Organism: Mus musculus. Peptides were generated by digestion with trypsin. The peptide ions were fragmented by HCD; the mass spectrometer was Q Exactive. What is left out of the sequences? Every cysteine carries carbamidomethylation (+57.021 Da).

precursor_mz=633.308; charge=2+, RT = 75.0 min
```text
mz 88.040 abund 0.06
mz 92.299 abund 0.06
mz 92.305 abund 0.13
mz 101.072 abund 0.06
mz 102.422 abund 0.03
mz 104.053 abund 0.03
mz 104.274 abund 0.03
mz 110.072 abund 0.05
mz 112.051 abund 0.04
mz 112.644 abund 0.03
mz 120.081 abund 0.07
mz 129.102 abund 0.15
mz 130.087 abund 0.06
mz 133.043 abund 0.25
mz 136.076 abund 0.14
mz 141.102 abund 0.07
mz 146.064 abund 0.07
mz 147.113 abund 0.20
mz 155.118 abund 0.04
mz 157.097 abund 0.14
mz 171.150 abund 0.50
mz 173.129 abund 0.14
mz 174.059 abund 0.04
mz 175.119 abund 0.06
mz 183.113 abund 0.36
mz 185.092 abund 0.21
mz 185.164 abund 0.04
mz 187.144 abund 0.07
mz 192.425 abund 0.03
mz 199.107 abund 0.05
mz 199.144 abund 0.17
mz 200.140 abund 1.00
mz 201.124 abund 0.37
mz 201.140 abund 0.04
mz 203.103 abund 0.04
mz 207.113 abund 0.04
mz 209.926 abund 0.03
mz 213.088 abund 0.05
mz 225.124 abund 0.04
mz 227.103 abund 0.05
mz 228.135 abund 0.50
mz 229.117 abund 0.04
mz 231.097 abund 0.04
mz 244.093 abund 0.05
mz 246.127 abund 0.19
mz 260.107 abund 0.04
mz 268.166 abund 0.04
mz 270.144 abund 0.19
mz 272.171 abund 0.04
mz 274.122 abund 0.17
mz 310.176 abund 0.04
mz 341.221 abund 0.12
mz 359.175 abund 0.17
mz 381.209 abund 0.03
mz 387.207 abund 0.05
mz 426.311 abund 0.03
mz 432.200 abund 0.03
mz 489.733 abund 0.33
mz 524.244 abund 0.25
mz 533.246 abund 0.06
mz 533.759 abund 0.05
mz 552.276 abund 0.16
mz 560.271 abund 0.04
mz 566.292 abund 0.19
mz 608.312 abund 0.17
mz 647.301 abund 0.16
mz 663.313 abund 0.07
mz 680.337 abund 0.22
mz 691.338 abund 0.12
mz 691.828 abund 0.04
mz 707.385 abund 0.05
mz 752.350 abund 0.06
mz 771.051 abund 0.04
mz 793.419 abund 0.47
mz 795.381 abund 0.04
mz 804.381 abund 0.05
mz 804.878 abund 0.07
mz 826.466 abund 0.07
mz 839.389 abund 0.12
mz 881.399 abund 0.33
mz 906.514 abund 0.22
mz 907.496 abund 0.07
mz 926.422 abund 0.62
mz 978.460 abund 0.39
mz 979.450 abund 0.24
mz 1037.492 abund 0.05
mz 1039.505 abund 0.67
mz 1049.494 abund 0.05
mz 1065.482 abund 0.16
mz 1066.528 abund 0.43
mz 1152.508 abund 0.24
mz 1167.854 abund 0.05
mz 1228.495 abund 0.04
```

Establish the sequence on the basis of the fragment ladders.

For the precursor at m/z 633.308 in charge state 2+, the neutral mass is 1264.601 Da.

y series | from C-terminus | start H2O + H+ (19.018):
y1 147.113: +128.095 = K
y2 310.176: +163.063 = Y
y4 560.271: +250.095 = maybe S + Y; order not shown
y5 647.301: +87.030 = S
y7 881.399: +234.098 = maybe A + Y, or F + S, or H + P; order not shown
y8 978.460: +97.061 = P
y9 1065.482: +87.022 = S
y10 1152.508: +87.026 = S
Taking the last y ion from MH+ leaves 113.10 = L/I

Together the steps give LSSP{234.098}S{250.095}YK, with each open stretch written as its mass. L stands for leucine or isoleucine, which have the same mass.

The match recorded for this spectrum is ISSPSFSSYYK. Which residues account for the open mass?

- SF: calculated 234.100, observed 234.098
- SY: calculated 250.095, observed 250.095
Calculated mass 1264.598 Da; observed 1264.601 Da.

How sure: confident
Assigned peaks:
mz,ion
978.460,y(8)
201.124,b(2)
183.113,b(2)-H2O
881.399,y(7)
489.733,y(8)++
524.244,y(9)-H2O++
1152.508,y(10)
147.113,y(1)
270.144,b(3)-H2O
647.301,y(5)
1065.482,y(9)
129.102,y(1)-H2O
173.129,a(2)
136.076,imm. Y
120.081,imm. F
533.246,y(9)++
130.087,y(1)-NH3
310.176,y(2)
560.271,y(4)
432.200,y(7)-H2O++